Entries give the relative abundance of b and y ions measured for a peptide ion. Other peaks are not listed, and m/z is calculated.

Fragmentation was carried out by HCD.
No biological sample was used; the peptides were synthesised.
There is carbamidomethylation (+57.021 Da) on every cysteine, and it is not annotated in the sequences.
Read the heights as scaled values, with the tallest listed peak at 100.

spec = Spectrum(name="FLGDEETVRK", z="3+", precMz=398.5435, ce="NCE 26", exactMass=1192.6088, mz=[147.113,252.169,261.160,303.214,316.690,381.211,402.282,438.725,467.235,503.330,523.777,632.373,761.415,876.442,933.464], intensity=[2,2,7,4,1,15,6,10,100,19,44,16,10,5,8], annotation=["y1","y4^2","b2","y2","y5^2","y6^2","y3","y7^2","y8^2","y4","y9^2","y5","y6","y7","y8"])

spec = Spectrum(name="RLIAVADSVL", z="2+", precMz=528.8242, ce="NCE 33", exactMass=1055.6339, mz=[132.102,231.170,277.195,312.713,370.227,383.277,413.743,454.314,553.382,624.419,739.446,826.478,925.547], intensity=[17,8,3,7,2,5,5,17,63,25,62,100,25], annotation=["y1","y2","b5^2","b6^2","b7^2","b3","b8^2","b4","b5","b6","b7","b8","b9"])

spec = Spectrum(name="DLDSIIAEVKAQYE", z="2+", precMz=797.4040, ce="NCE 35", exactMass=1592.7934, mz=[148.060,229.118,311.124,344.145,431.177,439.182,510.219,544.261,638.314,657.345,683.348,728.383,737.383,857.425,866.425,937.463,956.494,1050.547,1155.626,1163.631,1250.663,1283.684], intensity=[54,100,54,58,84,4,5,29,54,11,1,9,32,7,25,49,3,45,5,4,3,11], annotation=["y1","b2","y2","b3","b4","y3","y4","b5","y5","b6","y12^2","b7","y6","b8","y7","y8","b9","y9","b11","y10","y11","b12"])

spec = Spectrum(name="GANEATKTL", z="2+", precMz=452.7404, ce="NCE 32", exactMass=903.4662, mz=[129.066,132.102,233.150,243.109,361.245,372.151,387.193,443.188,462.292,533.329,662.372,672.331,773.379,776.415], intensity=[79,98,56,40,71,13,6,8,88,100,34,12,19,24], annotation=["b2","y1","y2","b3","y3","b4","b8^2","b5","y4","y5","y6","b7","b8","y7"])

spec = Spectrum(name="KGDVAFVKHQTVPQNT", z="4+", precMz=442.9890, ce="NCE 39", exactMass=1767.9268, mz=[120.066,186.124,234.108,301.151,328.187,370.873,400.219,404.556,471.256,491.777,555.806,606.330,618.325,655.864,717.393,845.488,982.547], intensity=[100,19,13,81,13,8,88,6,73,13,15,23,44,12,25,8,6], annotation=["y1","b2","y2","b3","b9^3","b10^3","b4","b11^3","b5","b9^2","b10^2","b11^2","b6","b12^2","b7","b8","b9"])

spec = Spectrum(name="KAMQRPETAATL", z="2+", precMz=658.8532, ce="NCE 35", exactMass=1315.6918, mz=[132.102,200.139,233.150,304.187,331.180,421.221,459.238,471.745,493.767,507.263,542.782,593.306,615.340,702.367,841.435,858.468,942.483,986.527,1013.520,1084.557,1117.567,1185.604,1188.604], intensity=[24,11,96,5,6,8,3,21,12,68,100,57,22,5,18,14,11,23,33,63,41,8,42], annotation=["y1","b2","y2","y3","b3","b7^2","b4","b8^2","y9^2","b9^2","b10^2","b11^2","b5","y7","b7","y8","b8","y9","b9","b10","y10","b11","y11"])

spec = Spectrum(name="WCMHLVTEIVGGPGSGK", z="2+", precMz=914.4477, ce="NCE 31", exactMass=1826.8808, mz=[204.134,347.117,445.241,478.158,502.262,559.283,615.217,658.352,675.872,728.301,741.393,771.436,821.408,827.369,900.479,1001.526,1057.459,1100.595,1170.543,1213.679,1269.612,1326.633,1350.738,1383.655,1481.778], intensity=[20,33,53,13,33,93,47,53,33,73,20,27,40,60,27,93,27,100,40,67,27,13,33,13,20], annotation=["y2","b2","y5","b3","y6","y7","b4","y8","y14^2","b5","y15^2","y9","y16^2","b6","y10","y11","b8","y12","b9","y13","b10","b11","y14","b12","y15"])

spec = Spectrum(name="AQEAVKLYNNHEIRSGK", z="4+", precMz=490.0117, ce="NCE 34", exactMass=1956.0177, mz=[147.113,200.103,204.134,276.156,280.679,291.166,329.146,345.201,406.539,413.730,444.234,447.267,470.752,486.932,519.955,527.773,543.634,560.352,586.648,604.311,609.305,629.334,665.847,689.394,729.894,740.430,779.428,814.947,826.453,940.496,1054.539,1217.602], intensity=[64,62,15,15,8,10,15,6,4,32,9,17,19,29,9,29,24,58,46,4,77,8,100,56,83,5,20,10,21,6,7,3], annotation=["y1","b2","y2","y7^3","y5^2","y3","b3","y6^2","y10^3","y7^2","y11^3","y4","y8^2","y12^3","y13^3","y9^2","y14^3","y5","y15^3","b16^3","y10^2","y16^3","y11^2","y6","y12^2","b7","y13^2","y14^2","y7","y8","y9","y10"])

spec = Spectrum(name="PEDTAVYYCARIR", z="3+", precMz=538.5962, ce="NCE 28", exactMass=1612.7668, mz=[175.119,227.103,342.130,419.721,443.177,501.253,514.214,550.787,586.306,613.283,636.830,694.343,758.864], intensity=[4,21,11,2,2,9,3,14,17,2,32,100,75], annotation=["y1","b2","b3","y6^2","b4","y7^2","b5","y8^2","y9^2","b6","y10^2","y11^2","y12^2"])

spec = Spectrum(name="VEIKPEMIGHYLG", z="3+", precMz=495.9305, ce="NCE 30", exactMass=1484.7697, mz=[189.123,229.118,330.179,342.202,348.700,352.187,489.246,508.747,546.267,567.802,572.795,629.337,649.334,659.351,693.858,696.393,790.392,827.433,919.434,997.539,1016.487], intensity=[21,77,7,7,3,9,14,41,33,40,36,21,9,24,41,13,11,13,4,16,100], annotation=["y2","b2","y6^2","b3","b6^2","y3","y4","y9^2","y5","b10^2","y10^2","y11^2","b11^2","y6","y12^2","b6","y7","b7","y8","b9","y9"])

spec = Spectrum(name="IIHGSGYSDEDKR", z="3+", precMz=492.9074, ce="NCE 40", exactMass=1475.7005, mz=[152.111,175.119,209.624,227.175,274.145,303.214,331.659,364.234,375.175,418.241,421.256,456.707,485.217,508.288,528.733,547.283,557.244,565.309,625.773,662.310,728.373,749.342,912.406,969.427,1056.459,1113.481], intensity=[4,44,2,1,2,100,6,13,10,18,2,2,5,2,2,29,4,9,7,24,3,38,4,8,6,17], annotation=["y2^2","y1","y3^2","b2","y4^2","y2","y5^2","b3","y6^2","y3","b4","y7^2","y8^2","b5","y9^2","y4","y10^2","b6","y11^2","y5","b7","y6","y7","y8","y9","y10"])

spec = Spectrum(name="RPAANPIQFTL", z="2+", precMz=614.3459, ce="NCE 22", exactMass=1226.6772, mz=[132.102,233.150,304.169,360.711,380.218,396.235,424.741,498.275,508.277,510.278,548.799,718.413,720.415,848.474,995.542,1096.590], intensity=[2,28,3,7,17,2,26,53,11,12,100,6,31,45,29,3], annotation=["y1","y2","b6^2","b7^2","y3","b4","b8^2","b9^2","y4","b5","b10^2","y6","b7","b8","b9","b10"])